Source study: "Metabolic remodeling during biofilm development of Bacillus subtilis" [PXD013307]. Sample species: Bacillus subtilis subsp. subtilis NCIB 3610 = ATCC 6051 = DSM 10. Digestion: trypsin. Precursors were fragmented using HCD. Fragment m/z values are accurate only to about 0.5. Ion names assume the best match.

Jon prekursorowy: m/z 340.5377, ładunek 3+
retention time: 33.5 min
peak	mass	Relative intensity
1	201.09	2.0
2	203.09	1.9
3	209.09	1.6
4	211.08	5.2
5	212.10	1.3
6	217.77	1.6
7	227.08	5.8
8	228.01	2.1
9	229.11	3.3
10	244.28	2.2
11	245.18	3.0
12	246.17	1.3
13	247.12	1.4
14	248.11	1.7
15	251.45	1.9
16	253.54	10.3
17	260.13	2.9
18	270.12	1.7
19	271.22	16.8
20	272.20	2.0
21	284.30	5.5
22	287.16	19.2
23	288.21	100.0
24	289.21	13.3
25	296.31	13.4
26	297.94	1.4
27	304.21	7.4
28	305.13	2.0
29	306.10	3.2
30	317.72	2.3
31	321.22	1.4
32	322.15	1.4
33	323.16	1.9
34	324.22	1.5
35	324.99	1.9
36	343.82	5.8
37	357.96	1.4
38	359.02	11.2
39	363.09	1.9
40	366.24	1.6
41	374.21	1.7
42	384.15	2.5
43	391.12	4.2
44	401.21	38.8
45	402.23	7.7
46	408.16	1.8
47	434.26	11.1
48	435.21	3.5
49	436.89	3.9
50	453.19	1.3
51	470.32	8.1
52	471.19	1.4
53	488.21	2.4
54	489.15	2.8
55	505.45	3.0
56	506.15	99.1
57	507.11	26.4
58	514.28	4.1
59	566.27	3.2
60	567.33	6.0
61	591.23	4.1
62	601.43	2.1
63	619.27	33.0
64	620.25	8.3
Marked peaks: b4 2+ = 253.54, b2-NH3 = 287.16, y2 = 288.21, b2 = 304.21, y6 2+ = 359.02, y3-NH3 = 384.15, b3 = 391.12, y3 = 401.21, y3 isotope = 402.23, y7 2+ = 436.89, b4 = 506.15, b4 isotope = 507.11, y4 = 514.28, b5 = 619.27, b5 isotope = 620.25
Candidates, best first:
1. FRSDLILR, probability 0.99
Chemical formula: C46H78N14O12; Calculated mass: 1018.5924 Da; Explained intensity: 69%; Backbone bonds with an ion: 6 of 7; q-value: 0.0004